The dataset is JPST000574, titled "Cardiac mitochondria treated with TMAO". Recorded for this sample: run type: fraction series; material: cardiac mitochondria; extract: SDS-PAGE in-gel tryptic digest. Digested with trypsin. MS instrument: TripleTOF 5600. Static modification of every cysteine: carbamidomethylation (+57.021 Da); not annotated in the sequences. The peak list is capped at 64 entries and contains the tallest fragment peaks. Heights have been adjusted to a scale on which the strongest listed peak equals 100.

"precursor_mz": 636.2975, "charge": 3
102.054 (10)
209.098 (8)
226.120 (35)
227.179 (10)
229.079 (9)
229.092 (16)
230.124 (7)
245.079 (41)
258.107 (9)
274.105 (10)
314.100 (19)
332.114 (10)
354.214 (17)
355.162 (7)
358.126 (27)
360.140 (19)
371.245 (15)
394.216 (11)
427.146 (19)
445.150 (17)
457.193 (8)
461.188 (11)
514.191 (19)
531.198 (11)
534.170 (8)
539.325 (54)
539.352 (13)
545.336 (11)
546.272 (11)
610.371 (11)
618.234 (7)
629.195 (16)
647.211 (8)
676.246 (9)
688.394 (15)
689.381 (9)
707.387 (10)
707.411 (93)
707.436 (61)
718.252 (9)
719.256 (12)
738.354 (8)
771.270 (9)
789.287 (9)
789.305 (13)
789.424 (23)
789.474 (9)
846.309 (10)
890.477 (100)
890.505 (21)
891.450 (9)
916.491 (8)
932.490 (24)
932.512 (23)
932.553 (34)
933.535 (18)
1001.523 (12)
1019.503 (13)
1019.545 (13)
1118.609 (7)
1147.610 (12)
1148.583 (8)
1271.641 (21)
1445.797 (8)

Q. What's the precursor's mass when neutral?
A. By the relation M = (m/z − 1.00728) × 3, M is 1905.871 Da.

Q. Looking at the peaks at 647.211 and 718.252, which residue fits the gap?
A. The peaks are 71.041 apart, matching alanine (A) with residue mass 71.037.

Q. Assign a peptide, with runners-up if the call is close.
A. (+42.01)-ADESSDAAGEPQPAPAPVR
Confidence: firm, 99%
Alternatives: nothing close

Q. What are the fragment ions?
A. 102.054 imm. E, 229.079 b2, 258.107 internal DAA, 274.105 internal SDA, 354.214 y7++, 355.162 internal EPQ, 358.126 b3, 371.245 y3, 427.146 b4-H2O, 445.150 b4, 539.325 y5, 610.371 y6, 629.195 b6-H2O, 647.211 b6, 707.411 y7, 718.252 b7, 771.270 b8-H2O, 789.287 b8, 846.309 b9, 1118.609 y11

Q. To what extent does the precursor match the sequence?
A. Calculation gives m/z 636.2974, hence an error of +0.1 ppm.

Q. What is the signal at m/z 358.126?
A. You are looking at b3 at m/z 358.126, which corresponds to the first 3 residues (ADE), charge 1+.